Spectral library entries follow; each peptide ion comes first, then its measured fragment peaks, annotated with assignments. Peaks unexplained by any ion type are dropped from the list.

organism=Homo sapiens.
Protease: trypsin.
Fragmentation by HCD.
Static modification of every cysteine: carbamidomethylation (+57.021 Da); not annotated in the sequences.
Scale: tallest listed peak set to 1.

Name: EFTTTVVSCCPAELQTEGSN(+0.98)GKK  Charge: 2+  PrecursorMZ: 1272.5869
129.10 (0.27) <y1-H2O>
249.12 (0.48) <a2>
277.12 (0.28) <b2>
332.23 (0.76) <y3>
360.16 (0.44) <b3-H2O>
378.17 (0.37) <b3>
447.26 (0.47) <y4>
461.20 (0.42) <b4-H2O>
539.28 (0.22) <internal-PAELQ>
562.25 (0.92) <b5-H2O>
591.31 (0.62) <y6>
661.32 (0.67) <b6-H2O>
720.35 (0.45) <y7>
760.38 (0.24) <b7-H2O>
821.40 (0.64) <y8>
949.45 (0.33) <y9>
1062.54 (0.53) <y10>
1191.57 (0.30) <y11>
1342.65 (0.30) <y13-NH3>
1359.68 (1.00) <y13>
1519.68 (0.29) <y14>
1520.69 (0.31) <y14 iso1>
1766.77 (0.93) <y16>
1865.83 (0.74) <y17>
Estimated confidence: firm, 99%